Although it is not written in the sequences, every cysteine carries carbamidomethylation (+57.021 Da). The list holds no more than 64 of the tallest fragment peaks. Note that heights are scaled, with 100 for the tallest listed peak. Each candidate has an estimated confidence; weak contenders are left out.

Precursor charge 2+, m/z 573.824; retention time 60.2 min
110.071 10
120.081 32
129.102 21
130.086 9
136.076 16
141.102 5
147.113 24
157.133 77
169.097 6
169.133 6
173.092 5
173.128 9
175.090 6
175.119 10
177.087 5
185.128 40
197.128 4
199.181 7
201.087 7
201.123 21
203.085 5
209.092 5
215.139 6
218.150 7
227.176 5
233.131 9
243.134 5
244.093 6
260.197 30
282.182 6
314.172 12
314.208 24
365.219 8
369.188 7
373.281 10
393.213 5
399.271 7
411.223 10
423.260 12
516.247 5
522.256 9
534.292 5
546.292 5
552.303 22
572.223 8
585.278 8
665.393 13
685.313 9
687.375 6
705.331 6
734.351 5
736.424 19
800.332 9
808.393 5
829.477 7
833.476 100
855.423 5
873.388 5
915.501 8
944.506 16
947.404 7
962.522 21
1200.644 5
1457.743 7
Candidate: AIEPAIEYLK, probability 99%
Modifications: none; Explained intensity: 60%; Backbone bonds with an ion: 8 of 9; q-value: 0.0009; Precursor neutral mass: 1145.633 Da
Peak assignments: y1-H2O 129.102; y1-NH3 130.086; Y immonium 136.076; PA-CO internal 141.102; y1 147.113; a2 157.133; PA internal 169.097; b2 185.128; IE-CO internal 215.139; IE internal 243.134; y2 260.197; PAI internal 282.182; b3 314.172; b4-H2O 393.213; b4 411.223; y3 423.260; y4-H2O 534.292; y4 552.303; y5 665.393; PAIEYL internal 687.375; y6 736.424; y7 833.476; y8-H2O 944.506; y8 962.522

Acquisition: The digestion used trypsin. Analysis was carried out on Orbitrap Exploris 480.